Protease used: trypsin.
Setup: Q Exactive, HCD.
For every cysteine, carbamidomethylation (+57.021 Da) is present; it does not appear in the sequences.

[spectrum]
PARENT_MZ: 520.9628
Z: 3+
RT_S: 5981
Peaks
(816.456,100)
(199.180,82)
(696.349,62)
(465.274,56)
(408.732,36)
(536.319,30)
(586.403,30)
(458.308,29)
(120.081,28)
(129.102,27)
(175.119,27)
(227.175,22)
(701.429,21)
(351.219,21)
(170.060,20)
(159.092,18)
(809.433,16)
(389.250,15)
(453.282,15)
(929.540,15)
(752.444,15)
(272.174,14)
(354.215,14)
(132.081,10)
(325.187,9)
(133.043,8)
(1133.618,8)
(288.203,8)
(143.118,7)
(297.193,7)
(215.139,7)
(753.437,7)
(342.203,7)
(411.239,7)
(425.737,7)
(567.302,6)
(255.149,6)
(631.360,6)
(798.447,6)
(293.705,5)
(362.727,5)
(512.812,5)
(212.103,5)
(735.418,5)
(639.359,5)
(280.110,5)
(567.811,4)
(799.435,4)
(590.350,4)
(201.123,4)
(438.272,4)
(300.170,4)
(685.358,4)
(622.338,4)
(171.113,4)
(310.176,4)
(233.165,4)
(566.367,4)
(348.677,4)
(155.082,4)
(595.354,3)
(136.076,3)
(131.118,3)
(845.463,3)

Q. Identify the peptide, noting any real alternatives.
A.
1. WLKPGGIICFTIR | 99%

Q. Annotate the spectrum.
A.
175.119  y1+
288.203  y2+
389.250  y3+
536.319  y4+
696.349  y5+
348.677  y5++
809.433  y6+
1133.618  y10+
631.360  y11++
300.170  b2+
639.359  b6+
752.444  b7+
411.239  b3-NH3+
622.338  b6-NH3+
735.418  b7-NH3+
272.174  a2+
212.103  internal PGG
325.187  internal PGGI
438.272  internal PGGII
120.081  imm(F)
133.043  imm(C(cam))
159.092  imm(W)

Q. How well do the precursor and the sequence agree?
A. By calculation the m/z is 520.9622, which means an error of +1.2 ppm.

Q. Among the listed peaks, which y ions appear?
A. y1, y2, y3, y4, y5, y6, y10 and y11.

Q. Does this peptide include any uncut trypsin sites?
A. There are none.

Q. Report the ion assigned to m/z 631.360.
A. It is y11++ at m/z 631.360: the last 11 residues (KPGGIICFTIR), charge 2+.